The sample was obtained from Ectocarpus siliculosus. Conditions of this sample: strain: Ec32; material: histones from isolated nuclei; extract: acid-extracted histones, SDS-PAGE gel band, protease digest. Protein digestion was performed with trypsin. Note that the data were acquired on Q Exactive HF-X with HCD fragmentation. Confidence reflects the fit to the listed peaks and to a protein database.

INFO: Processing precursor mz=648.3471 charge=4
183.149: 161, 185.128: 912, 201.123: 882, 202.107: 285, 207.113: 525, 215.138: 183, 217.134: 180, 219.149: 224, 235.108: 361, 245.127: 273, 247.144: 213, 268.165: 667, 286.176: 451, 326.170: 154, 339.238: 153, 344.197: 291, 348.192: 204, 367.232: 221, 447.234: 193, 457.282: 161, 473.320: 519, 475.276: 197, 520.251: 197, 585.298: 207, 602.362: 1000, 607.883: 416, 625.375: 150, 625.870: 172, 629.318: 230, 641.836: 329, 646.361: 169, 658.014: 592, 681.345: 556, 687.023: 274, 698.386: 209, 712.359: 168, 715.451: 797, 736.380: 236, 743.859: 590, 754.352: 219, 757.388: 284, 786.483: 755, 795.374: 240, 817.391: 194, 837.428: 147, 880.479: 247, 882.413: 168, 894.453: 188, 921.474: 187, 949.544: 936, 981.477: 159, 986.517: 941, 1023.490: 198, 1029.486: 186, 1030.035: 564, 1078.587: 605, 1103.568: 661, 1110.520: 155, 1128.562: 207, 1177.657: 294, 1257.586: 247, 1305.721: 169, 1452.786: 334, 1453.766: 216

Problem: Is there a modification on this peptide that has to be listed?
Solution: No modification to report.

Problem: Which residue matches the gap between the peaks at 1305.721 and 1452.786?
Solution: Peak-to-peak difference 147.065; matches phenylalanine (F), residue mass 147.068.

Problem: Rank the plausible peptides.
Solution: AITVFSPDGHLFQVEYAIEAVKR (99%)

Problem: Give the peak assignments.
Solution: y4 at 473.320; y5 at 602.362; y6 at 715.451; y7 at 786.483; y8 at 949.544; y8^2 at 475.276; y9 at 1078.587; y10 at 1177.657; y11 at 1305.721; y12 at 1452.786; y15^2 at 880.479; y17^2 at 986.517; y17^3 at 658.014; y18^2 at 1030.035; y18^3 at 687.023; y19^2 at 1103.568; b2 at 185.128; b3 at 286.176; b3-18 at 268.165; b4-18 at 367.232; b7-18 at 698.386; internal TV at 201.123; internal FS-28 at 207.113; internal IT at 215.138; internal VF-28 at 219.149; internal FS at 235.108; internal VF at 247.144; internal TVF at 348.192; internal PDGHL at 520.251